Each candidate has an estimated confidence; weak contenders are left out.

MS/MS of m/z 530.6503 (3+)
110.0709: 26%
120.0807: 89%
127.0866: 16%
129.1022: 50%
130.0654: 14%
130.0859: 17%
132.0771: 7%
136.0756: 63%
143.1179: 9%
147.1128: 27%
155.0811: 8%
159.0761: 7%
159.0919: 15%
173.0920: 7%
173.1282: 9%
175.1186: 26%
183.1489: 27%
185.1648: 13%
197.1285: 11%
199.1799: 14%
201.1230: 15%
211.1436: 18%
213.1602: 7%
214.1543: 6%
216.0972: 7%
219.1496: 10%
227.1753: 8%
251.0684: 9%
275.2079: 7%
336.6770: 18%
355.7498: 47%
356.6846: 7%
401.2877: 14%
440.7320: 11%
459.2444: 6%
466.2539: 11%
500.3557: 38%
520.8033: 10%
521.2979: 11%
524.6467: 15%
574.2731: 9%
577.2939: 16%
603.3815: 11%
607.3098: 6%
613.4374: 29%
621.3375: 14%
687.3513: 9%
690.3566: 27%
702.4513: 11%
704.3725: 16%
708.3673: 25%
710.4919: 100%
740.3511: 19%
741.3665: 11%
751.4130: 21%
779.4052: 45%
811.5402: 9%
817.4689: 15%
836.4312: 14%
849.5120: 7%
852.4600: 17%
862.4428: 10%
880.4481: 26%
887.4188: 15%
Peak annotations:
| m/z | ion |
|---|---|
| 175.1186 | y1 |
| 401.2877 | y3 |
| 500.3557 | y4 |
| 613.4374 | y5 |
| 710.4919 | y6 |
| 355.7498 | y6^2 |
| 811.5402 | y7 |
| 621.3375 | b5 |
| 708.3673 | b6 |
| 779.4052 | b7 |
| 880.4481 | b8 |
| 440.7320 | b8^2 |
| 127.0866 | b2-NH3^2 |
| 690.3566 | b6-H2O |
| 862.4428 | b8-H2O |
| 751.4130 | a7 |
| 852.4600 | a8 |
| 524.6467 | precursor-H2O^3 |
| 155.0811 | int AT-H2O |
| 159.0761 | int SA |
| 173.0920 | int AT |
| 183.1489 | int PL-CO |
| 185.1648 | int LV-CO |
| 199.1799 | int LL-CO |
| 211.1436 | int PL |
| 213.1602 | int LV |
| 227.1753 | int LL |
| 136.0756 | imm. Y |
Candidate sequences:
1. RLYSTSATPLVLLR (secure, 99%)
Modifications: none
Monoisotopic mass: 1588.9301 Da
Intensity explained: 55%
Protein: Ubiquinone biosynthesis monooxygenase COQ6, mitochondrial (Coq6, Q8R1S0)
Residues: 440-453
Stretches of unproven order: R1-T5

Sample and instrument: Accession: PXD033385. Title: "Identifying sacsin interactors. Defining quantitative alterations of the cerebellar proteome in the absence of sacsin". Species in the dataset: Homo sapiens and Mus musculus. Conditions of this sample: strain: C57BL/6; material: cerebellum; genotype: Sacs knockout; extract: whole tissue lysate (8 M urea); method: Orbitrap Exploris 480. The proteins were cleaved with trypsin. Fragmented using HCD.